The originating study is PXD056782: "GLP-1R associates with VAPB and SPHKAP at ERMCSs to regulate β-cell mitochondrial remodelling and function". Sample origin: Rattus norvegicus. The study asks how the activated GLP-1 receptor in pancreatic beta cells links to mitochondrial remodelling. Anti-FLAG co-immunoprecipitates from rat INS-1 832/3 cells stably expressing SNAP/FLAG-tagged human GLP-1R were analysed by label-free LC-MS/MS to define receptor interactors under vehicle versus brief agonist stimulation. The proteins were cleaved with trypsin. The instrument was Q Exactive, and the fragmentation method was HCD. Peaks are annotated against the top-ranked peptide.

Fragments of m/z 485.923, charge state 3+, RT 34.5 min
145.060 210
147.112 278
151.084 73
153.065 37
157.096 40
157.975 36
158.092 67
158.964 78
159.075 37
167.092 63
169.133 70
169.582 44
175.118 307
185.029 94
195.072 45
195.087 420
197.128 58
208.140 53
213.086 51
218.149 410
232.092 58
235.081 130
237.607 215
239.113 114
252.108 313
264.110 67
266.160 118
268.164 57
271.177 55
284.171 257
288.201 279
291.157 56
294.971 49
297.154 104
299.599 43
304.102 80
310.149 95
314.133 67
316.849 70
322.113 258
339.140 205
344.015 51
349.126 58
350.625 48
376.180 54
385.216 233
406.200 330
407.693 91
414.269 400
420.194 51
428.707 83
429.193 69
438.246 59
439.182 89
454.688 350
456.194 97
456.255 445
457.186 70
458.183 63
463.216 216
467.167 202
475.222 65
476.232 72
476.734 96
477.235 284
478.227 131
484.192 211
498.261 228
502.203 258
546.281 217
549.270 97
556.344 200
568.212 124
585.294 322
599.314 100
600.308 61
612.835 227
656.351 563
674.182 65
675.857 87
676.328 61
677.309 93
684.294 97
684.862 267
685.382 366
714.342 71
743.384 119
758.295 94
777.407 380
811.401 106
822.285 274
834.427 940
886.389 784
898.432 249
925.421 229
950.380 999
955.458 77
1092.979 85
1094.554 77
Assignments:
y1 +K: 147.112
y2 +A: 218.149
y4 +PV: 414.269
y6 +AA: 556.344
y7 +E: 685.382
y12²⁺: 612.835
y13²⁺ +S: 656.351
y14²⁺ +G: 684.862
b2 +SG: 145.060
b3 +S: 232.092
b5 +SR: 475.222
y14-H2O²⁺: 675.857
int. APV: 268.164
int. PQA: 297.154
Rank 1: SGSSRPQAEAAPVAK
How sure: very high, 99%
Runners-up: -
Molecular formula: C60H102N20O22
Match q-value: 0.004
Neutral mass: 1454.747 Da